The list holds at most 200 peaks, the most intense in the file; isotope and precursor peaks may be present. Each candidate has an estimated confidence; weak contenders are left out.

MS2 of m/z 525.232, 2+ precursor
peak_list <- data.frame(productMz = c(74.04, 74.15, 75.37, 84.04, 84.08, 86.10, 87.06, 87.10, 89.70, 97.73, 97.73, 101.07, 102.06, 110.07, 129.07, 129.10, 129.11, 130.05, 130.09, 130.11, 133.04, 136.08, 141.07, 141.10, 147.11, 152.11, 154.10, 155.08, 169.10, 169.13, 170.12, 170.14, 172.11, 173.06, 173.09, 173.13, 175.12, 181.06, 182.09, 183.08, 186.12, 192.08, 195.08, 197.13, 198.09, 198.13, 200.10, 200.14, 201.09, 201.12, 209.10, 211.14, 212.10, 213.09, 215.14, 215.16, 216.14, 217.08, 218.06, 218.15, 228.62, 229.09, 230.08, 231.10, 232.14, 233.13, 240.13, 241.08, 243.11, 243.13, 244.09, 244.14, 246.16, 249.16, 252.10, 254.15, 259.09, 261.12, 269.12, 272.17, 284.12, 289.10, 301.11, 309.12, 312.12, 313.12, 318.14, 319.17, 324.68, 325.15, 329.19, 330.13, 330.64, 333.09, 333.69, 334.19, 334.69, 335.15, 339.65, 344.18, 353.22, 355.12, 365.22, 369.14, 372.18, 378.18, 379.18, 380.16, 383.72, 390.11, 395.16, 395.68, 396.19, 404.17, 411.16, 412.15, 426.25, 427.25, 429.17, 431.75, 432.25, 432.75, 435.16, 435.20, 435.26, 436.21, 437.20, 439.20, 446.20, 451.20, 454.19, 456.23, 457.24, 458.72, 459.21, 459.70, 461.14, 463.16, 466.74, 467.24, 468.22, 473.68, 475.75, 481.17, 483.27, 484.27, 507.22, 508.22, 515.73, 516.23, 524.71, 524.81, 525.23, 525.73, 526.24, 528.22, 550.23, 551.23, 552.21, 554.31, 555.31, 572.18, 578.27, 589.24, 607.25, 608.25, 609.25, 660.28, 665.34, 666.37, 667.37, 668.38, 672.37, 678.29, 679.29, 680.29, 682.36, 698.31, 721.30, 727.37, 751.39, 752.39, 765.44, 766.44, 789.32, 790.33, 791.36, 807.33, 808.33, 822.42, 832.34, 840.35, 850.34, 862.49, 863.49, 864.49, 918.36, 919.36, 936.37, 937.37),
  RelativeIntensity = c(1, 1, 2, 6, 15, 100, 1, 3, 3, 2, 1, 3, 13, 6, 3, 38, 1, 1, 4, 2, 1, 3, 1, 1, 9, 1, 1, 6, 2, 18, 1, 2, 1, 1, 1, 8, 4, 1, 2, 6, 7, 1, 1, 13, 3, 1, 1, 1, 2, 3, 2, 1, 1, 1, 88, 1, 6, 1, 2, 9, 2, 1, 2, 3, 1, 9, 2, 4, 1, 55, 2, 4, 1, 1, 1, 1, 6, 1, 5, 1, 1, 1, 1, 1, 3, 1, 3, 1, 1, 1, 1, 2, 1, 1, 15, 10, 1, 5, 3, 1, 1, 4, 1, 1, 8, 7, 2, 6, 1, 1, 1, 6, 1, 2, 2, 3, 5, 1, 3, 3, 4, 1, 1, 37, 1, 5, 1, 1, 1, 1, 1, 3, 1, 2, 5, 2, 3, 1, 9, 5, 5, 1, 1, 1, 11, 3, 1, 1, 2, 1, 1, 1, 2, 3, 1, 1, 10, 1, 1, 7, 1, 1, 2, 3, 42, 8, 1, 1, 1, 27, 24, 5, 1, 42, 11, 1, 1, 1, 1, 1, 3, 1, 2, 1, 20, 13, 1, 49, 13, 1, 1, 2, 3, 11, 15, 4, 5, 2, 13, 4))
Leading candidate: LEEAGDGC[Carbamidomethyl]AK (confidence 0.99)
PTMs: carbamidomethylation on C8
Elemental formula: C41H68N12O18S
Monoisotopic mass: 1048.4495 Da
Intensity explained: 62%
Bonds covered: 9 of 9
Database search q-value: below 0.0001
Observed mass: 1048.449 Da
Order taken from the database: none
Annotation: L/I immonium at 86.10, a2+ at 215.14, b2+ at 243.13, y8+ at 807.33, y6+ at 607.25, y7+ at 678.29, y1-H2O+ at 129.10, y4+ at 435.20, y8-H2O+ at 789.32, K-NH3 immonium at 84.08, E immonium at 102.06, y8+ M+1 at 808.33, y9+ at 936.37, y7+ M+1 at 679.29, y5+ at 550.23, y2+ at 218.15, y1+ at 147.11, y6+ M+1 at 608.25, b3+ at 372.18, y3+ at 378.18, a2+ M+1 at 216.14, E-H2O immonium at 84.04, EE internal at 259.09, EA-H2O internal at 183.08, y9-H2O+ at 918.36, y4+ M+1 at 436.21, EE-H2O internal at 241.08, b2+ M+1 at 244.14, y1-NH3+ at 130.09, y9+ M+1 at 937.37, L/I immonium M+1 at 87.10, y2-NH3+ at 201.12, EEA-H2O internal at 312.12, AG-CO internal at 101.07, EE-CO internal at 231.10, y7++ at 339.65, AG internal at 129.07, y6-H2O+ at 589.24, EEA internal at 330.13, precursor++ at 525.23, AGD internal at 244.09, y8++ at 404.17, GDG internal at 230.08, y9-H2O+ M+1 at 919.36, GC[Carbamidomethyl] internal at 218.06, EA internal at 201.09, y2-H2O+ at 200.14, y5+ M+1 at 551.23, EA-CO internal at 173.09, GC[Carbamidomethyl]A internal at 289.10, GDGC[Carbamidomethyl] internal at 390.11, GD internal at 173.06, C(cam) immonium at 133.04, AGDG internal at 301.11, y8-H2O++ at 395.16, y7-H2O+ at 660.28, DGC[Carbamidomethyl] internal at 333.09, a3+ at 344.18, y7-H2O++ at 330.64
Likely co-fragmented peptide: GKPVPIHGSR (2+), giving y1+ at 175.12, b2+ at 186.12, y3+ at 319.17, y4+ at 456.23, y6+ at 666.37, y7+ at 765.44, y8+ at 862.49

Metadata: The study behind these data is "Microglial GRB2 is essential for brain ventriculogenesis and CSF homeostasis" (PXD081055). Source organism: Mus musculus. Sample conditions: material: whole brain; genotype: microglia-specific Grb2 knockout (Cx3cr1-Cre Grb2 fl/fl); health: hydrocephalus. The protease used was trypsin. MS/MS on Q Exactive Plus, fragmentation by HCD.